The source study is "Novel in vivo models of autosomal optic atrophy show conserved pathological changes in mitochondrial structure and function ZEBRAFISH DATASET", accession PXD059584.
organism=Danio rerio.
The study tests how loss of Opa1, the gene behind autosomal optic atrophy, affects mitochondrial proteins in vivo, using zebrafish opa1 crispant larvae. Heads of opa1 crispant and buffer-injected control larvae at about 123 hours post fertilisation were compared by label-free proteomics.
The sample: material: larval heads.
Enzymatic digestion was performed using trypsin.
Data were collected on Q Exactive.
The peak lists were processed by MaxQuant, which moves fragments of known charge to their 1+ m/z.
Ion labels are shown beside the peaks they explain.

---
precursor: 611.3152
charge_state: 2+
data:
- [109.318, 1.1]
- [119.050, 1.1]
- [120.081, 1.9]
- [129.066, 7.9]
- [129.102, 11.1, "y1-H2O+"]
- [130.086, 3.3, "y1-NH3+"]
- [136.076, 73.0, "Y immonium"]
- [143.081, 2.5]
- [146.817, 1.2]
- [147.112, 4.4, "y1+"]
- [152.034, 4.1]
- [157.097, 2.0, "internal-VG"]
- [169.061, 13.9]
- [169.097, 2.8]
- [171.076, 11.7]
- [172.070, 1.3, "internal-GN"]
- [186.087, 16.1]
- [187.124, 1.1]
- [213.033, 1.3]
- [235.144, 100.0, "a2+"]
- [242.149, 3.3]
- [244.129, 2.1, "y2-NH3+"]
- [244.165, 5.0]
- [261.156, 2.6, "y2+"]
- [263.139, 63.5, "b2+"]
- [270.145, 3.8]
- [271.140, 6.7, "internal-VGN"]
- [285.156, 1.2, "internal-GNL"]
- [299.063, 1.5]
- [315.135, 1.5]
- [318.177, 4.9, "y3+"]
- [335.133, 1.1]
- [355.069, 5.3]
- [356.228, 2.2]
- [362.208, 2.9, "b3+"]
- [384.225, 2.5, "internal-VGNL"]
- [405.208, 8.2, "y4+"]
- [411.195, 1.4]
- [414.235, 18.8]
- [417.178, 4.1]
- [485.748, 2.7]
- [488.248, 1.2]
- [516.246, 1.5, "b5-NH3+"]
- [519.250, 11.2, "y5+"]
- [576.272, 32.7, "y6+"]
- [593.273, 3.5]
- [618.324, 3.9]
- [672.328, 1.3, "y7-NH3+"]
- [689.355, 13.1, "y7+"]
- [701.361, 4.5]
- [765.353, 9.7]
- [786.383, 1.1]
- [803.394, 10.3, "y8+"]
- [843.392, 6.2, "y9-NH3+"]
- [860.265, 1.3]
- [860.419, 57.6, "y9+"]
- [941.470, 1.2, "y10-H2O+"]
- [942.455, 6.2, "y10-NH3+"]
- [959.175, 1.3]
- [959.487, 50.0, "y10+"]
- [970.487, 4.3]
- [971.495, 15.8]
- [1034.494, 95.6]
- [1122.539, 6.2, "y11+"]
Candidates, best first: {"VYVGNLGNSGNK": "99%"}
Modifications: none
Chemical formula: C52H84N16O18
Theoretical neutral mass: 1220.6149 Da
Mass error: +0.7 ppm
Cleavages seen: 11 of 11
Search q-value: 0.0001
Protein match: Serine/arginine-rich splicing factor 3a isoform X1 (srsf3a, A0AC58JQI3)
Residues: 16-27
Taxon: Danio rerio
Order not shown by the fragments: none